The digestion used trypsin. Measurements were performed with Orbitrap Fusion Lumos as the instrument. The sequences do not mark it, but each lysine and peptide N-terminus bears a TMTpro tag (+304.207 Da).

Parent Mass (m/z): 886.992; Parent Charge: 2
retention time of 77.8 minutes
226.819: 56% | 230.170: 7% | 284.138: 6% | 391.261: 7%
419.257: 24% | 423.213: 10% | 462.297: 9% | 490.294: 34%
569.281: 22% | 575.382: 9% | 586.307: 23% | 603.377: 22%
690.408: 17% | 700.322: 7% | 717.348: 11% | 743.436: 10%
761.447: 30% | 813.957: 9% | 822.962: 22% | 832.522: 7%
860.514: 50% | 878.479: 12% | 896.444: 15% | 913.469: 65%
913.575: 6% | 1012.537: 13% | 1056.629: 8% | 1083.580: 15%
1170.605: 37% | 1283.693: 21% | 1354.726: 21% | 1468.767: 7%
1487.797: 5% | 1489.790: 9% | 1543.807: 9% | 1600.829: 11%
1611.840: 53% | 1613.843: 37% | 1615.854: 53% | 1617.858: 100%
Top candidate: NAISAVPVMPWRQ
Estimated probability: 99%
Elemental formula: C74[13C]7H130N20[15N]2O20S | Calculated mass: 1771.9728 Da | Bonds covered: 9 of 12 | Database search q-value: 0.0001 | Measured neutral mass: 1771.969 Da | Residues whose order the peaks leave open: P7-V8, P10-R12
Marked peaks:
- 586.307: y4+
- 717.348: y5+
- 913.469: y7+
- 1012.537: y8+
- 1083.580: y9+
- 1170.605: y10+
- 1283.693: y11+
- 1354.726: y12+
- 419.257: b1+
- 490.294: b2+
- 603.377: b3+
- 690.408: b4+
- 761.447: b5+
- 860.514: b6+
- 1056.629: b8+
- 813.957: b12++
- 569.281: y4-NH3+
- 700.322: y5-NH3+
- 896.444: y7-NH3+
- 743.436: b5-H2O+
- 391.261: a1+
- 462.297: a2+
- 575.382: a3+
- 832.522: a6+
- 878.479: precursor-NH3++
- 284.138: int PW